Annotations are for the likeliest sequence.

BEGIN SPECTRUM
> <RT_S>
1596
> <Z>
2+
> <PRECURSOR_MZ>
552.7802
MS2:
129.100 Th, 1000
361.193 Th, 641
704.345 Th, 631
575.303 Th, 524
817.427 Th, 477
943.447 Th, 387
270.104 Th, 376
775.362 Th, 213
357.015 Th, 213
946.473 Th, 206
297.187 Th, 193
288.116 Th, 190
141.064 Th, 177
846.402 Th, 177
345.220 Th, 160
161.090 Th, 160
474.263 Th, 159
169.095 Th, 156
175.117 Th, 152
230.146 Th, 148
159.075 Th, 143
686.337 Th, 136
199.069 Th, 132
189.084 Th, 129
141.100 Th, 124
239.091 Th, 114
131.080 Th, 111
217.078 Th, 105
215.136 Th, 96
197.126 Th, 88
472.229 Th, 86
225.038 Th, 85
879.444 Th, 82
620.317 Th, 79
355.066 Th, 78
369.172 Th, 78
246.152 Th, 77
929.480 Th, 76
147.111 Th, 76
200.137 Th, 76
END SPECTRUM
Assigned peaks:
  175.117 y1
  246.152 y2
  345.220 y3
  474.263 y4
  575.303 y5
  704.345 y6
  817.427 y7
  946.473 y8
  159.075 b2
  288.116 b3
  686.337 y6-H2O
  141.064 b2-H2O
  270.104 b3-H2O
  131.080 a2
Suggested sequence: ASELETEVAR
How sure: confident
PTMs: none | Chemical formula: C45H77N13O19 | Calculated monoisotopic mass: 1103.5459 Da | Matched intensity: 42% | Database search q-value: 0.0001 | Precursor neutral mass: 1103.546 Da | Order not fixed by the main ion series: A1-S2

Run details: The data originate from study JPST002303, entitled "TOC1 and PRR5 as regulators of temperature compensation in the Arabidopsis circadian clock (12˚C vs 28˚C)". Taxonomy: Arabidopsis thaliana. The protease used was trypsin. Peptides were fragmented with HCD and the spectra were recorded on Orbitrap Exploris 480.